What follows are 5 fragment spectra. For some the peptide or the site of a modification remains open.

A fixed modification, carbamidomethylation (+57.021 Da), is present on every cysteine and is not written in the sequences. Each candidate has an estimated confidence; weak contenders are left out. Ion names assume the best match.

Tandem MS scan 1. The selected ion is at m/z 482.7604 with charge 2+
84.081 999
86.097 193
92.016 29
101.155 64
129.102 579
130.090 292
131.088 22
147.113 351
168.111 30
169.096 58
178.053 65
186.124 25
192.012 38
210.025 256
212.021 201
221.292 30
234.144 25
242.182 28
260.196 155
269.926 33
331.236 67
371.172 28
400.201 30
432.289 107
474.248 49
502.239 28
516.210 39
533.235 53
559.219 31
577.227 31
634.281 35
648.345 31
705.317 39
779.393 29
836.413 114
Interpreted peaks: 147.11 (y1+); 260.20 (y2+); 331.24 (y3+); 432.29 (y4+); 648.35 (y6+); 779.39 (y7+); 836.41 (y8+); 186.12 (b2+); 533.24 (b5+); 634.28 (b6+); 705.32 (b7+); 129.10 (y1-H2O+); 168.11 (b2-H2O+); 169.10 (b2-NH3+); 400.20 (b4-H2O+); 516.21 (b5-NH3+); 474.25 (precursor-NH3++); 84.08 (immonium K-NH3); 86.10 (immonium L/I)
Interpretation: KGMTDTALK
Confidence in the match: near certain

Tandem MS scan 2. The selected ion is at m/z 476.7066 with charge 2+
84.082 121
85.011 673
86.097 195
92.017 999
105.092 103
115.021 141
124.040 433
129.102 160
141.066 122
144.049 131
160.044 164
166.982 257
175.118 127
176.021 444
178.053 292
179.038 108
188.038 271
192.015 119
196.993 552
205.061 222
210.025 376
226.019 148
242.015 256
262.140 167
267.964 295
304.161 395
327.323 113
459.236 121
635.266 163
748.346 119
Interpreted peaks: 175.12 (y1+); 304.16 (y2+); 635.27 (y5+); 748.35 (y6+); 205.06 (b2+); 141.07 (b2-CH4SO+); 86.10 (immonium L/I)
Interpretation: GM(+15.99)ITDDER
Confidence in the match: near certain

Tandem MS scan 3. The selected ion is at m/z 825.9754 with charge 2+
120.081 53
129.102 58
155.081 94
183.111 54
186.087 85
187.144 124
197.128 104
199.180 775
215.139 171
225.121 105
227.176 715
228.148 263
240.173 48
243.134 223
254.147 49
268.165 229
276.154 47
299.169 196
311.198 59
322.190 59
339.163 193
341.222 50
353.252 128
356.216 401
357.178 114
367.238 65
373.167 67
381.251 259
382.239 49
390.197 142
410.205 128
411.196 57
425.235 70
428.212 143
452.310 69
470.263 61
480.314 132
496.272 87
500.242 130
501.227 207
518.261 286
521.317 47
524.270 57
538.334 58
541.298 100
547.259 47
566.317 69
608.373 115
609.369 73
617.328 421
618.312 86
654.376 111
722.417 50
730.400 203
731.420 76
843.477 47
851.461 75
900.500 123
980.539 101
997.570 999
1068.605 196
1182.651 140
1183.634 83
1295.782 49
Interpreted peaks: 276.15 (y2+); 390.20 (y3+); 518.26 (y4+); 617.33 (y5+); 730.40 (y6+); 843.48 (y7+); 900.50 (y8+); 997.57 (y9+); 1068.61 (y10+); 1182.65 (y11+); 227.18 (b2+); 356.22 (b3+); 654.38 (b6+); 129.10 (y1-H2O+); 373.17 (y3-NH3+); 500.24 (y4-H2O+); 501.23 (y4-NH3+); 980.54 (y9-NH3+); 566.32 (b5-NH3+); 199.18 (a2+); 155.08 (PG internal); 186.09 (NA internal); 215.14 (LE-CO internal); 225.12 (LE-H2O internal); 243.13 (LE internal); 268.17 (PGI internal); 299.17 (LNA internal); 339.16 (ELN-H2O internal); 357.18 (ELN internal); 428.21 (ELNA internal); 470.26 (LELN internal); 480.31 (PGIIV internal); 608.37 (PGIIVQ internal)
Interpretation: LLELNAPGIIVQNEK
Confidence in the match: near certain

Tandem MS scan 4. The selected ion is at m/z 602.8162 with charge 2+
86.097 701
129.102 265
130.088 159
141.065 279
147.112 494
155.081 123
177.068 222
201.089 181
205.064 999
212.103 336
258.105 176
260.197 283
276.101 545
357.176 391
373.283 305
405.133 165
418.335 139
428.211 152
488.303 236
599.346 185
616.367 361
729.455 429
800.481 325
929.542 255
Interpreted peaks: 147.11 (y1+); 260.20 (y2+); 373.28 (y3+); 488.30 (y4+); 616.37 (y5+); 729.46 (y6+); 800.48 (y7+); 929.54 (y8+); 205.06 (b2+); 276.10 (b3+); 129.10 (y1-H2O+); 130.09 (y1-NH3+); 599.35 (y5-NH3+); 141.07 (b2-CH4SO+); 212.10 (b3-CH4SO+); 177.07 (a2+); 201.09 (AE internal); 357.18 (IQD internal); 428.21 (AIQD internal); 86.10 (immonium L/I)
Interpretation: M(+15.99)GAEAIQDLLK
Confidence in the match: near certain

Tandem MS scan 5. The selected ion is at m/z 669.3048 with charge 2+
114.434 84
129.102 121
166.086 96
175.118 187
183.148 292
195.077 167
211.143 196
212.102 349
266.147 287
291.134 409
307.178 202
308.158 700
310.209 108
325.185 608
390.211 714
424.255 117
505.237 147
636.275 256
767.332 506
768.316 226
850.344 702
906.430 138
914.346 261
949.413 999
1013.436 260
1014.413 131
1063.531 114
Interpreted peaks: 175.12 (y1+); 390.21 (y4+); 505.24 (y5+); 636.28 (y6+); 914.35 (y8+); 1013.44 (y9+); 212.10 (b2+); 325.19 (b3+); 424.26 (b4+); 195.08 (b2-NH3+); 307.18 (b3-H2O+); 308.16 (b3-NH3+); 183.15 (PI-CO internal); 211.14 (PI internal); 310.21 (PIV internal)
Interpretation: NPIVMM(+15.99)MDSGAR
Confidence in the match: toss-up
Next best: NPIVM(+15.99)MMDSGAR - toss-up

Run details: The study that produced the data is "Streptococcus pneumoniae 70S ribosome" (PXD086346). Source species: Streptococcus pneumoniae TIGR4. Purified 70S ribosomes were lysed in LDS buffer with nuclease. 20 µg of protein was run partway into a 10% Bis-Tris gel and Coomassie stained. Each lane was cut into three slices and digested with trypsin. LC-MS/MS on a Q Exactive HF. Experimental condition: strain: TIGR4; material: purified 70S ribosome; extract: in-gel trypsin digest, three gel slices. enzyme=trypsin. Measurements were performed with Q Exactive HF as the instrument.